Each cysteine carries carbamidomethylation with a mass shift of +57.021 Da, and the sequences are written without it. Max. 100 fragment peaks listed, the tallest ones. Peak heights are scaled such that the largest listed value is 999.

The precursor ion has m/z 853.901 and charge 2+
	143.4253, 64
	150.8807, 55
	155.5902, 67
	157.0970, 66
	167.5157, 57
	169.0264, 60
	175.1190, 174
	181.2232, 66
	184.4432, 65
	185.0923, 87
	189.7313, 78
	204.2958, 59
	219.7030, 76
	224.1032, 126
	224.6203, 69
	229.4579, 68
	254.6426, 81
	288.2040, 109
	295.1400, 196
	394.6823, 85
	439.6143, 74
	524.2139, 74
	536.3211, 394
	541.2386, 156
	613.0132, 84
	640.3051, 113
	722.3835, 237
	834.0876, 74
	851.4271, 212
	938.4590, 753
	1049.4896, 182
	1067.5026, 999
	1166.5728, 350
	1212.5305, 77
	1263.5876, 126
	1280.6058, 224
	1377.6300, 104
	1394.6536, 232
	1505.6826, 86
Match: (+26)-ASQNNVESEADFTLR [80%]; alternatively something else [20%]
Precursor neutral mass: 1705.787 Da
Marked peaks:
157.0970 → a2
175.1190 → y1
185.0923 → b2
288.2040 → y2
295.1400 → b3-H2O
524.2139 → b5-NH3
536.3211 → y4
541.2386 → b5
640.3051 → b6
722.3835 → y6
851.4271 → y7
938.4590 → y8
1049.4896 → y9-H2O
1067.5026 → y9
1166.5728 → y10
1263.5876 → y11-NH3
1280.6058 → y11
1377.6300 → y12-NH3
1394.6536 → y12
1505.6826 → y13-NH3

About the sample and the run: Sample organism: Flavobacterium johnsoniae UW101. Sample conditions: strain: UW101; extract: SDS-PAGE gel bands, trypsin digest. Protease: trypsin. Acquisition instrument: Orbitrap Fusion Lumos.